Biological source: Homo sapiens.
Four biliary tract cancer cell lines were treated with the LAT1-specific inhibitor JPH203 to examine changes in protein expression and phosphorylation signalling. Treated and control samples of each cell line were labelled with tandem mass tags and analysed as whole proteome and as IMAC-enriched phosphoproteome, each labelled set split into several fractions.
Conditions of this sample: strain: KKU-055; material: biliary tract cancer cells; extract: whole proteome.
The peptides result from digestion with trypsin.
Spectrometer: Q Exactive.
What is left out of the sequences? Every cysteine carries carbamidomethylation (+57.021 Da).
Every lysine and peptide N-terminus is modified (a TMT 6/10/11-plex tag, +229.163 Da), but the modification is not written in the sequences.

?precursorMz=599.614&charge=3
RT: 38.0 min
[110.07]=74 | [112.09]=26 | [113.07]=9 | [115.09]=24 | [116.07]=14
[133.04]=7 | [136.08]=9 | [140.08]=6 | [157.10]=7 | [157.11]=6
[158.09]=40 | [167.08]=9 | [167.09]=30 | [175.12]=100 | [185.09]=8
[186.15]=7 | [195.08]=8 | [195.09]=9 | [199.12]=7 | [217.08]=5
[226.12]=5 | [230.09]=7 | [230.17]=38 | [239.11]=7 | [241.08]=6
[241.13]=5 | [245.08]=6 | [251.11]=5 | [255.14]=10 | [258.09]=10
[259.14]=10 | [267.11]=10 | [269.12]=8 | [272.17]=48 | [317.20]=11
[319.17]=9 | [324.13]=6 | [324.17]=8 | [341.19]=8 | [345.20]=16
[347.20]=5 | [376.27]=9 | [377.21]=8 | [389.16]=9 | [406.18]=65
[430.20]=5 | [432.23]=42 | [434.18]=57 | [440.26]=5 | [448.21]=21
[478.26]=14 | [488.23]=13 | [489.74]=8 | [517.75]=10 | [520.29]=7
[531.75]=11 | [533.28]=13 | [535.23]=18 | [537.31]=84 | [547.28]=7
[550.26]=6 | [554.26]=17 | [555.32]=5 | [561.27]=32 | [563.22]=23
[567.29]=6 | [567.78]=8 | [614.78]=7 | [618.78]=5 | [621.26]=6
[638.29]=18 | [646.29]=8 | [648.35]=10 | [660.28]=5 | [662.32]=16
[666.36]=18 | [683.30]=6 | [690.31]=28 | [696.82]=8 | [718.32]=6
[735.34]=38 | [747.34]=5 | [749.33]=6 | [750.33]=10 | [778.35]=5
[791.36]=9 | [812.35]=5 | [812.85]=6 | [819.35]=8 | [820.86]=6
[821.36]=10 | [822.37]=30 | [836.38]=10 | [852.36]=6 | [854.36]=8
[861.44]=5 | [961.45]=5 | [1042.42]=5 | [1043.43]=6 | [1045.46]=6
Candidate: SDEEERSPCTTTR (prob. 99%)
PTMs: only the fixed ones
Formula: C67[13C]4H118N21[15N]O30S
Calculated mass: 1795.8209 Da
Matched intensity: 40%
Backbone bonds with an ion: 11 of 12
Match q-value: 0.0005
From protein: Tumor necrosis factor receptor superfamily member 10A (TNFRSF10A, O00220)
Species: Homo sapiens
Residues whose order the peaks leave open: none
Identified fragments:
175.12: y1
432.23: b2
158.09: y1-NH3
735.34: y6
230.17: tag ion
561.27: b3
822.37: y7
690.31: b4
112.09: R-NH3 immonium
638.29: y5
554.26: y9^2
662.32: a4
478.26: y4
488.23: b6^2
533.28: a3
531.75: b7^2
317.20: b1
259.14: y2-NH3
791.36: a5
341.19: RSP internal
819.35: b5
377.21: y3
489.74: y8^2
133.04: C(cam) immonium
718.32: y6-NH3
683.30: y11^2
157.11: y1-H2O
621.26: y5-NH3
1045.46: b7-NH3
961.45: y8-NH3
618.78: y10^2